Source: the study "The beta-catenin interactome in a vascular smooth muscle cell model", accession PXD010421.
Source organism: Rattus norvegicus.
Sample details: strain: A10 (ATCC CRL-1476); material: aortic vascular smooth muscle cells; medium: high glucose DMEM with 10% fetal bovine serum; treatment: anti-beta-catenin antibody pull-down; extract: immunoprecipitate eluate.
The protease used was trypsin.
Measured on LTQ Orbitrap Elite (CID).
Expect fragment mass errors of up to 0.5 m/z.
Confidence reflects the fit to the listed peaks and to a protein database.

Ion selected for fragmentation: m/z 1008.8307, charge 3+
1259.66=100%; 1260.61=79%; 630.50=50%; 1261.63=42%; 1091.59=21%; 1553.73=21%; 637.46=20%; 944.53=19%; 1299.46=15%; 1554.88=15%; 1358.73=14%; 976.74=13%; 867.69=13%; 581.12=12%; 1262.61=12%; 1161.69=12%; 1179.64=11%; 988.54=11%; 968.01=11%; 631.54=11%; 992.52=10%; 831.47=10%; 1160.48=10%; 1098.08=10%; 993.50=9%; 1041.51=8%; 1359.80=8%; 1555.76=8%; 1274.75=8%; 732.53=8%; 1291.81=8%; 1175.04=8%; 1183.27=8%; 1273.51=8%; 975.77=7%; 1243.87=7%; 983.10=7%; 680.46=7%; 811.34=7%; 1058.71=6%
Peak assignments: [(992.52, "y7"), (1259.66, "y10"), (630.50, "y10++"), (1358.73, "y11"), (867.69, "y14++"), (1041.51, "y17++"), (1161.69, "y19++"), (831.47, "b7"), (944.53, "b8"), (1091.59, "b9"), (1291.81, "b11"), (1553.73, "b13"), (1274.75, "b11-NH3"), (1260.61, "y10 isotope"), (1359.80, "y11 isotope"), (1554.88, "b13 isotope")]
Candidate: VPFTEEQLFSIFDIVPGLEYC[+57.0215]EVHR
Chance of being right: 0.90
Other possibilities: n/a
Mods: carbamidomethylation on C21
Theoretical neutral mass: 3023.4739 Da
Matched intensity: 60%
Backbone bonds with an ion: 9 of 24
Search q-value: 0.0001
Species: Rattus norvegicus
Observed mass: 3023.470 Da
Order not shown by the fragments: V1-E6, S10-I11, F12-D13, P16-L18, E19-R25